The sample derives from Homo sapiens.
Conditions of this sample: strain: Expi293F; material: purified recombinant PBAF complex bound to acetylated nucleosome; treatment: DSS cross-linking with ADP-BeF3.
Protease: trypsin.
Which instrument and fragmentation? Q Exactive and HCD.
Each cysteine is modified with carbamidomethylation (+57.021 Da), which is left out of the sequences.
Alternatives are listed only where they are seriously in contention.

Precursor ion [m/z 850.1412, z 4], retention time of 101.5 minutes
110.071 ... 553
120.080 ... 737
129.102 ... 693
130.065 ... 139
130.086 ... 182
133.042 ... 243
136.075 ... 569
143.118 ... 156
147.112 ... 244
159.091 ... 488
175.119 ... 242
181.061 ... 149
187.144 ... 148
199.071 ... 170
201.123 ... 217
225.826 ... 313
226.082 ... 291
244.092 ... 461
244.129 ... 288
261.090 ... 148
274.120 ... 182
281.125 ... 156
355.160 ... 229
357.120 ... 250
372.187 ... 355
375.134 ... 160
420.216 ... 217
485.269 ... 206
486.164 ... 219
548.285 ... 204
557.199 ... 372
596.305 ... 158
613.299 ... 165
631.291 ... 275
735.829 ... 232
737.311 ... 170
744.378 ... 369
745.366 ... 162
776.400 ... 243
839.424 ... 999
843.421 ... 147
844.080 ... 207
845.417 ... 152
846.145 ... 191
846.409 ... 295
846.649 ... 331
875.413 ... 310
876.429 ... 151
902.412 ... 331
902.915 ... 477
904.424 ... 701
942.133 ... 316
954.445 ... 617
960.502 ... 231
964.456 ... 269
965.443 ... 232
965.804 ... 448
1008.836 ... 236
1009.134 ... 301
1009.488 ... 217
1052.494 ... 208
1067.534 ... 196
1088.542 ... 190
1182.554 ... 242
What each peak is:
110.07: imm(H)
120.08: imm(F)
129.10: y(1)-H2O
130.09: y(1)-NH3
136.08: imm(Y)
147.11: y(1)
159.09: imm(W)
226.08: b(2)-H2O
244.09: b(2)
357.12: b(3)-H2O
375.13: b(3)
486.16: b(4)-H2O
548.29: y(4)
557.20: b(5)-H2O
776.40: y(6)
960.50: y(8)
Best match: ENMEAISPLKNGM(ox)VEDWDSFQAILDHTYK
Estimated confidence: weak, 60%
Competing matches: none found